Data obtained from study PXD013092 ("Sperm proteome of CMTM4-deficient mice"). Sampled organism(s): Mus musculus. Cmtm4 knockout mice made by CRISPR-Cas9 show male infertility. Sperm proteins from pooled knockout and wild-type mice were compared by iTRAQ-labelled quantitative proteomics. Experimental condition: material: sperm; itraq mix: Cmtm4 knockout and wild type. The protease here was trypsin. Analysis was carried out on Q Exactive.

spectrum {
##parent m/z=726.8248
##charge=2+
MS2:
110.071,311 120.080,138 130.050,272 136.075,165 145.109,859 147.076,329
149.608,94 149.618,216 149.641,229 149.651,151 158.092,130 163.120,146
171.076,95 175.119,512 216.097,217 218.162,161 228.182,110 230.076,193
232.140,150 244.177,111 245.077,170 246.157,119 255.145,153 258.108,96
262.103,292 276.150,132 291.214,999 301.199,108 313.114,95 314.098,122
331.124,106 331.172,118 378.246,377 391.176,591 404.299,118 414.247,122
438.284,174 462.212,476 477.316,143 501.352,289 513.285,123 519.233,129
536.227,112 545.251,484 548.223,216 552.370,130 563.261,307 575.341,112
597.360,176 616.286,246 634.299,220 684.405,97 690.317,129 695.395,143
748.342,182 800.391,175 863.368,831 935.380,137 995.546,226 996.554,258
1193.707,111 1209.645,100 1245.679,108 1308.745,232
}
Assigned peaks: y1 +Q 147.08 | y2 +D 262.10 | b1 +(itraq4)-M 276.15 | b2 +D 391.18 | b3 +A 462.21 | b4 +T 563.26 | b5 +A 634.30 | b6 +N 748.34 | b7 +D 863.37 | y1-NH3 130.05 | y2-NH3 245.08 | b4-H2O 545.25 | b5-H2O 616.29 | int(TND-H2O) 313.11 | int(TND) 331.12 | intact tag 145.11
Best hit: (itraq4)-MDATANDITNDQ
Confidence: confident, 99%
Alternative assignments: none
Formula: C54[13C]3H93N16[15N]O25S
Precursor mass error: +2.1 ppm
Matched intensity: 39%
Measured neutral mass: 1451.635 Da
Cleavage: one end was not made by the enzyme
Order taken from the database: I8-N10